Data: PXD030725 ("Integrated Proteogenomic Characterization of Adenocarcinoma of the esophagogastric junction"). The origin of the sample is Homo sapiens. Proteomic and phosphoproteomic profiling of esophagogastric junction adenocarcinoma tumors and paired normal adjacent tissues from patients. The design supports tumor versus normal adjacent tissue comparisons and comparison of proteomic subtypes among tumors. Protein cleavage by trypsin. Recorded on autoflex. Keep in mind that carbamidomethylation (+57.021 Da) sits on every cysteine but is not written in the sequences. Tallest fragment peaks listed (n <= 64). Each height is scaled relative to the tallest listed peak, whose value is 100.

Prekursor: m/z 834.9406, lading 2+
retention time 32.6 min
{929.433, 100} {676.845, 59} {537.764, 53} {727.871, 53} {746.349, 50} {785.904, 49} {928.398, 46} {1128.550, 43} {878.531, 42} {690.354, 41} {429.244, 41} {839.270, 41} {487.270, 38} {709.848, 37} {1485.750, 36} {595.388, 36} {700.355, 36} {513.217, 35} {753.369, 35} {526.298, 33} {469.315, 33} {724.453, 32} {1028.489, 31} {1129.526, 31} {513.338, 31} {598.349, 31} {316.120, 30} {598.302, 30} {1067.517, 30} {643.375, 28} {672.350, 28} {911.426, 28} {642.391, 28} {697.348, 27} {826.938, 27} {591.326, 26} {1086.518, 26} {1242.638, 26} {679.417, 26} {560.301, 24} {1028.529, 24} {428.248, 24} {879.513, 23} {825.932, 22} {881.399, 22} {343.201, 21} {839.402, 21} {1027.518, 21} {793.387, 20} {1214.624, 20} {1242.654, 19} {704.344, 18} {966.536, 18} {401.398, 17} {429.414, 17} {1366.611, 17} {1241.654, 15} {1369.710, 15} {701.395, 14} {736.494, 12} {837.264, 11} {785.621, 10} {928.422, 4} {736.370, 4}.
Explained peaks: 704.344 y(6), 928.422 y(8) +HS, 1027.518 y(9) +V, 1128.550 y(10) +T, 1241.654 y(11) +I, 1369.710 y(12) +Q, 428.248 b(4), 642.391 b(6) +IT, 911.426 y(8)-NH3, 676.845 y(12)-NH3 2+, 753.369 b(14)-NH3 2+, 825.932 parent-H2O 2+, 1028.529 y(9) 13C, 1242.654 y(11) 13C
Candidates, best first:
- VVTQITVHSAEDLEK: good
Modified residues: none
Molecular formula: C72H121N19O26
Calculated monoisotopic mass: 1667.8730 Da
Share of listed intensity explained: 19%
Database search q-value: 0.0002
Protein: Calpain-6 (CAPN6, Q9Y6Q1)
Taxon: Homo sapiens
Precursor neutral mass: 1667.867 Da
Stretches of unproven order: V1-T3, H8-S9, A10-K15